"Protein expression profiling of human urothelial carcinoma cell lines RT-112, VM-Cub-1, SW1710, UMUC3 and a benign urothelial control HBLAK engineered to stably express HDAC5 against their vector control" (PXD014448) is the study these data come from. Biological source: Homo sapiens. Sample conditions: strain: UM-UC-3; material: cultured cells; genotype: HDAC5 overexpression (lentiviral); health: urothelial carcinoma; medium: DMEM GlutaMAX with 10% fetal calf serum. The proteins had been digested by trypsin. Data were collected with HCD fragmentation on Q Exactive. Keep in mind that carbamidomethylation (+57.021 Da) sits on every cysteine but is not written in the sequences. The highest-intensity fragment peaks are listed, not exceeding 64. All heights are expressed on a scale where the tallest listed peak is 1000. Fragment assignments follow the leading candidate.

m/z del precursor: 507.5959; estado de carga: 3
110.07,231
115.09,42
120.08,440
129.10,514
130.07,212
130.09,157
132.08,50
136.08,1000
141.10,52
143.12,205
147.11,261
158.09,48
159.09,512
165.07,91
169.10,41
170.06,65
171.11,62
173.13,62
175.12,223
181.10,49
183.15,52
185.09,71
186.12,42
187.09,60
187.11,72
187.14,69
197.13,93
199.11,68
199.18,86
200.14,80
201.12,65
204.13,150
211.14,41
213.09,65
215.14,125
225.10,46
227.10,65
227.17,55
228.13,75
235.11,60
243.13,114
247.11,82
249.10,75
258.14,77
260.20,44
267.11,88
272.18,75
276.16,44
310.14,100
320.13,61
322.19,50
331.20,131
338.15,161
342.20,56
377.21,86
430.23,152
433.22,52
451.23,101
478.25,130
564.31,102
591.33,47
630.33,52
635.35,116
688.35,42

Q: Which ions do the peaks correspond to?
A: [(129.10, "y1-H2O"), (130.09, "y1-NH3"), (147.11, "y1"), (158.09, "b2++"), (159.09, "immonium W"), (258.14, "y2-H2O"), (276.16, "y2"), (377.21, "y3"), (478.25, "y4"), (591.33, "y5"), (630.33, "b5"), (688.35, "y6-NH3")]

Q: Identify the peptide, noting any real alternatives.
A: KWISDWNLTTEK 99%

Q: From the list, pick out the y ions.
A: y1, y2, y3, y4 and y5.

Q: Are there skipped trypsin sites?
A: 1, after K1.